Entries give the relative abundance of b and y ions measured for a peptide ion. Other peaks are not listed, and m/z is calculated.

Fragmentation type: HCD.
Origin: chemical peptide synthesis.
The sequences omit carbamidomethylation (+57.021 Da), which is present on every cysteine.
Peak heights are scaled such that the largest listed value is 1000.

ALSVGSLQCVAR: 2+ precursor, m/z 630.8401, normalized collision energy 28
ion at 175.1190, 246 (y1);
ion at 185.1284, 464 (b2);
ion at 246.1561, 96 (y2);
ion at 272.1605, 257 (b3);
ion at 445.7293, 101 (y8^2);
ion at 495.2635, 127 (y9^2);
ion at 505.2551, 121 (y4);
ion at 538.7795, 101 (y10^2);
ion at 633.3137, 264 (y5);
ion at 746.3978, 156 (y6);
ion at 833.4298, 307 (y7);
ion at 890.4512, 1000 (y8);
ion at 989.5197, 128 (y9);
ion at 1076.5518, 299 (y10)

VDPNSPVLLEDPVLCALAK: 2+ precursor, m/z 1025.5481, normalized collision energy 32
ion at 147.1128, 61 (y1);
ion at 215.1026, 43 (b2);
ion at 218.1499, 104 (y2);
ion at 312.1554, 51 (b3);
ion at 331.2340, 96 (y3);
ion at 402.2711, 140 (y4);
ion at 426.1983, 55 (b4);
ion at 513.2303, 222 (b5);
ion at 562.3018, 254 (y5);
ion at 610.2831, 59 (b6);
ion at 675.3858, 210 (y6);
ion at 709.3515, 62 (b7);
ion at 769.4365, 169 (y14^2);
ion at 812.9526, 37 (y15^2);
ion at 822.4356, 94 (b8);
ion at 871.5070, 1000 (y8);
ion at 918.5004, 261 (y17^2);
ion at 935.5197, 44 (b9);
ion at 986.5339, 410 (y9);
ion at 1115.5765, 655 (y10);
ion at 1228.6606, 674 (y11);
ion at 1341.7446, 491 (y12);
ion at 1440.8131, 98 (y13);
ion at 1537.8658, 757 (y14);
ion at 1624.8978, 135 (y15)

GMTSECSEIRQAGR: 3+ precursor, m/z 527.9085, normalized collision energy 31
ion at 175.1190, 15 (y1);
ion at 189.0692, 109 (b2);
ion at 232.1404, 3 (y2);
ion at 290.1169, 37 (b3);
ion at 294.1722, 11 (y5^2);
ion at 303.1775, 7 (y3);
ion at 350.7143, 74 (y6^2);
ion at 415.2356, 16 (y7^2);
ion at 431.2361, 13 (y4);
ion at 458.7516, 69 (y8^2);
ion at 538.7669, 260 (y9^2);
ion at 603.2882, 322 (y10^2);
ion at 646.8042, 661 (y11^2);
ion at 697.3281, 1000 (y12^2);
ion at 700.4213, 4 (y6)

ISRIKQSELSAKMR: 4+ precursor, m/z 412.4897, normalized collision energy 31
ion at 175.1190, 157 (y1);
ion at 200.1394, 17 (b5^3);
ion at 201.1234, 73 (b2);
ion at 217.6308, 20 (y3^2);
ion at 253.1494, 21 (y4^2);
ion at 296.6654, 105 (y5^2);
ion at 299.7054, 10 (b5^2);
ion at 306.1594, 157 (y2);
ion at 353.2074, 115 (y6^2);
ion at 357.2245, 76 (b3);
ion at 363.7347, 57 (b6^2);
ion at 393.2168, 47 (y10^3);
ion at 407.2507, 7 (b7^2);
ion at 417.7287, 28 (y7^2);
ion at 434.2544, 141 (y3);
ion at 461.2448, 163 (y8^2);
ion at 470.3085, 34 (b4);
ion at 471.7720, 81 (b8^2);
ion at 482.9452, 45 (y12^3);
ion at 505.2915, 166 (y4);
ion at 511.9558, 1000 (y13^3);
ion at 525.2740, 38 (y9^2);
ion at 528.3140, 29 (b9^2);
ion at 571.8300, 13 (b10^2);
ion at 589.3215, 22 (y10^2);
ion at 592.3235, 336 (y5);
ion at 598.4035, 91 (b5);
ion at 607.3486, 49 (b11^2);
ion at 705.4076, 134 (y6);
ion at 834.4502, 36 (y7);
ion at 921.4822, 33 (y8);
ion at 942.5367, 16 (b8)

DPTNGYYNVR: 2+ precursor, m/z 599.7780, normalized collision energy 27
ion at 175.1190, 141 (y1);
ion at 213.0870, 325 (b2);
ion at 274.1874, 94 (y2);
ion at 314.1347, 423 (b3);
ion at 357.6821, 7 (y5^2);
ion at 386.1928, 6 (y6^2);
ion at 388.2303, 210 (y3);
ion at 428.1776, 139 (b4);
ion at 443.2143, 27 (y7^2);
ion at 493.7382, 74 (y8^2);
ion at 542.2645, 535 (y9^2);
ion at 551.2936, 668 (y4);
ion at 648.2624, 96 (b6);
ion at 714.3569, 336 (y5);
ion at 771.3784, 1000 (y6);
ion at 811.3257, 22 (b7);
ion at 885.4213, 942 (y7);
ion at 925.3687, 10 (b8);
ion at 986.4690, 519 (y8);
ion at 1024.4370, 20 (b9);
ion at 1083.5217, 5 (y9)

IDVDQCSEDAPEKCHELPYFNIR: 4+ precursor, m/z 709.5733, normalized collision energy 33
ion at 175.1190, 171 (y1);
ion at 229.1183, 499 (b2);
ion at 288.2030, 54 (y2);
ion at 405.2189, 186 (y6^2);
ion at 443.2137, 57 (b4);
ion at 549.3143, 157 (y4);
ion at 568.2839, 87 (y13^3);
ion at 712.3777, 183 (y5);
ion at 738.8745, 94 (y11^2);
ion at 755.6736, 70 (y18^3);
ion at 803.3958, 62 (y12^2);
ion at 809.4304, 1000 (y6);
ion at 836.7021, 85 (y20^3);
ion at 851.9221, 443 (y13^2);
ion at 869.7249, 93 (y21^3);
ion at 887.4407, 331 (y14^2);
ion at 908.0673, 97 (y22^3);
ion at 922.5145, 244 (y7);
ion at 944.9542, 166 (y15^2);
ion at 1009.4755, 122 (y16^2);
ion at 1051.5571, 167 (y8);
ion at 1052.9915, 248 (y17^2);
ion at 1133.0068, 125 (y18^2)

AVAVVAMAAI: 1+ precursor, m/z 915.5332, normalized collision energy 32
ion at 132.1019, 20 (y1);
ion at 171.1128, 237 (b2);
ion at 203.1390, 34 (y2);
ion at 242.1499, 714 (b3);
ion at 274.1761, 25 (y3);
ion at 341.2183, 1000 (b4);
ion at 440.2867, 294 (b5);
ion at 511.3239, 376 (b6);
ion at 642.3643, 113 (b7);
ion at 713.4014, 65 (b8)

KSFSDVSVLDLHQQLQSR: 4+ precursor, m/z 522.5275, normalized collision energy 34
ion at 175.1190, 274 (y1);
ion at 262.1510, 129 (y2);
ion at 337.1894, 47 (y8^3);
ion at 376.1847, 65 (b7^2);
ion at 390.2096, 110 (y3);
ion at 448.7385, 498 (y7^2);
ion at 486.2525, 68 (b13^3);
ion at 503.2936, 193 (y4);
ion at 505.2805, 434 (y8^2);
ion at 562.7940, 458 (y9^2);
ion at 565.2617, 695 (b5);
ion at 619.3360, 1000 (y10^2);
ion at 631.3522, 324 (y5);
ion at 664.3301, 329 (b6);
ion at 668.8702, 302 (y11^2);
ion at 712.3862, 391 (y12^2);
ion at 751.3621, 242 (b7);
ion at 759.4108, 593 (y6);
ion at 819.4339, 103 (y14^2);
ion at 850.4305, 124 (b8);
ion at 896.4697, 223 (y7)

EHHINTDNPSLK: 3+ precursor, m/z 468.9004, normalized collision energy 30
ion at 147.1128, 273 (y1);
ion at 202.5875, 8 (b3^2);
ion at 222.6445, 269 (y4^2);
ion at 259.1295, 14 (b4^2);
ion at 260.1969, 183 (y2);
ion at 267.1088, 146 (b2);
ion at 279.6659, 9 (y5^2);
ion at 316.1510, 164 (b5^2);
ion at 347.2289, 211 (y3);
ion at 366.6748, 36 (b6^2);
ion at 387.7032, 26 (y7^2);
ion at 404.1677, 476 (b3);
ion at 424.1883, 94 (b7^2);
ion at 444.2816, 1000 (y4);
ion at 444.7247, 7 (y8^2);
ion at 481.2097, 119 (b8^2);
ion at 517.2518, 125 (b4);
ion at 529.7361, 10 (b9^2);
ion at 558.3246, 484 (y5);
ion at 569.7962, 55 (y10^2);
ion at 631.2947, 90 (b5);
ion at 638.3256, 51 (y11^2);
ion at 673.3515, 326 (y6);
ion at 732.3423, 16 (b6);
ion at 774.3992, 264 (y7);
ion at 847.3693, 55 (b7);
ion at 888.4421, 96 (y8);
ion at 961.4122, 71 (b8)

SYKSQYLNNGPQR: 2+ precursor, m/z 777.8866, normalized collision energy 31
ion at 175.1190, 72 (y1);
ion at 251.1026, 57 (b2);
ion at 303.1775, 7 (y2);
ion at 379.1976, 62 (b3);
ion at 400.2303, 82 (y3);
ion at 457.2518, 150 (y4);
ion at 466.2296, 149 (b4);
ion at 571.2947, 140 (y5);
ion at 594.2882, 99 (b5);
ion at 652.8389, 726 (y11^2);
ion at 685.3376, 316 (y6);
ion at 734.3706, 88 (y12^2);
ion at 757.3515, 95 (b6);
ion at 798.4217, 368 (y7);
ion at 870.4356, 63 (b7);
ion at 961.4850, 458 (y8);
ion at 984.4785, 14 (b8);
ion at 1089.5436, 360 (y9);
ion at 1098.5215, 28 (b9);
ion at 1155.5430, 11 (b10);
ion at 1176.5756, 1000 (y10);
ion at 1304.6705, 108 (y11);
ion at 1380.6543, 13 (b12)